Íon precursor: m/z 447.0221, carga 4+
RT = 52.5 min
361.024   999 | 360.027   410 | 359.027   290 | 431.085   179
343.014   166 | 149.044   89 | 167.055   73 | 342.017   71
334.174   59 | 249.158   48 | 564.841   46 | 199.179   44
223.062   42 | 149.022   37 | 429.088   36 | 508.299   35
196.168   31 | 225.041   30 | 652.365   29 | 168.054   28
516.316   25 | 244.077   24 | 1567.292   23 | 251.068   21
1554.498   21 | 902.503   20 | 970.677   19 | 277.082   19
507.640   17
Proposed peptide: YIGLPLLLLHDKVYK (prob. 0.90)
Formula: C88H141N19O20 | Theoretical neutral mass: 1784.0600 Da | Error: -0.4 ppm | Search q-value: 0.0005 | Source protein: Deazaflavin-dependent nitroreductase family protein (MSMEG_5030, A0R292) | Position in protein: 7-21 | Taxon: Mycolicibacterium smegmatis | Stretches of unproven order: Y1-G3, L4-L6, L9-H10, D11-K15
Peak labels:
361.024   999 ? | 360.027   410 ? | 359.027   290 ? | 431.085   179 ?
343.014   166 ? | 149.044   89 ? | 167.055   73 ? | 342.017   71 ?
334.174   59 b3 | 249.158   48 a2 | 564.841   46 y9^2+ | 199.179   44 ?
223.062   42 ? | 149.022   37 ? | 429.088   36 ? | 508.299   35 y8^2+
196.168   31 ? | 225.041   30 ? | 652.365   29 y5 | 168.054   28 ?
516.316   25 ? | 244.077   24 ? | 1567.292   23 ? | 251.068   21 ?
1554.498   21 ? | 902.503   20 y7 | 970.677   19 ? | 277.082   19 ?
507.640   17 ?

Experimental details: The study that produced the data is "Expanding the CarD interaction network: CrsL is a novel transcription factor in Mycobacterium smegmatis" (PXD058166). Source organism: Mycolicibacterium smegmatis. Recorded for this sample: material: cells; genotype: CarD-FLAG; treatment: anhydrotetracycline induction; dose: 1 ng/mL anhydrotetracycline; time: stationary phase (24 h); medium: Middlebrook 7H9 with 0.2% glycerol and 0.05% Tween 80; extract: anti-FLAG immunoprecipitation eluate. The peptides result from digestion with trypsin. Measured on Orbitrap Fusion Lumos (HCD).